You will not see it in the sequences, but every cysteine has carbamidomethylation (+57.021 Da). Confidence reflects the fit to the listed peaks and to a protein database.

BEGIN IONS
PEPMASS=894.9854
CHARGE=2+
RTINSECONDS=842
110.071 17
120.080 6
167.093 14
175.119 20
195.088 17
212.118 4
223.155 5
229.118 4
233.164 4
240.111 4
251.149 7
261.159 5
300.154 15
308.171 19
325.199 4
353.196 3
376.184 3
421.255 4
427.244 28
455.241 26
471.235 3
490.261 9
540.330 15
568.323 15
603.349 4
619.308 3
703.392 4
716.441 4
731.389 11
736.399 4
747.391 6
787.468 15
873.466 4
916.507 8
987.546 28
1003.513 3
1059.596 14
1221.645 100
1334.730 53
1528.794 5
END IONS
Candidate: FLGHLYAAEALISLDR
Certainty: confident
PTMs: none | Theoretical neutral mass: 1787.9570 Da | Error: -0.4 ppm | Order taken from the database: F1-L2, A10-L11, S13-D15
Peaks accounted for:
ion	m/z
immonium H	110.07
immonium F	120.08
internal-GH-CO	167.09
y1	175.12
internal-GH	195.09
internal-HL-CO	223.16
internal-LD	229.12
a2	233.16
internal-HL	251.15
b2	261.16
internal-LGH	308.17
internal-LGHL	421.26
a4	427.24
b4	455.24
internal-GHLY	471.24
y4	490.26
a5	540.33
b5	568.32
y5	603.35
a6	703.39
b6	731.39
y13++	736.40
y7	787.47
b8	873.47
y8	916.51
y9	987.55
y11	1221.65
y12	1334.73
y14	1528.79

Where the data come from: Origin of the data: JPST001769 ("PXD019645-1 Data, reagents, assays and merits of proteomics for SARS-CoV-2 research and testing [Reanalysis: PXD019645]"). Peptides were generated by digestion with trypsin. Data acquired on Orbitrap Fusion Lumos.